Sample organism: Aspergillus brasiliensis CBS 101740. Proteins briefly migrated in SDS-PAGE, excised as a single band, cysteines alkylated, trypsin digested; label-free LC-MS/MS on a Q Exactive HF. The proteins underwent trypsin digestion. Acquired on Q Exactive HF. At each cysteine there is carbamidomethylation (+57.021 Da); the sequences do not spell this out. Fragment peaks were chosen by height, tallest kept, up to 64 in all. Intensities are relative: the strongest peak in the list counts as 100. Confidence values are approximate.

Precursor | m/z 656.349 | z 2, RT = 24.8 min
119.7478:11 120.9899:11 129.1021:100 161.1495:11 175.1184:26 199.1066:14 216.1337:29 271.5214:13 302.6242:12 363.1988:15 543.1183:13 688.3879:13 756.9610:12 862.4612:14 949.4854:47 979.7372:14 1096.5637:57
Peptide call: SKFSSSEVTALR
Probability: 0.90
Alternative assignments: nothing close
Mods: none
Chemical formula: C56H94N16O20
Calculated mass: 1310.6830 Da
Explained intensity: 52%
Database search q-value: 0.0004
Protein: Uncharacterized protein (ASPBRDRAFT_180929, A0A1L9UGB3)
Location: 202-213
Species: Aspergillus brasiliensis
Order taken from the database: S1-K2, E7-L11
Peak labels: {"y1": 175.1184, "y6": 688.3879, "y8": 862.4612, "y9": 949.4854, "y10": 1096.5637, "b2": 216.1337, "b3": 363.1988, "b2-NH3": 199.1066}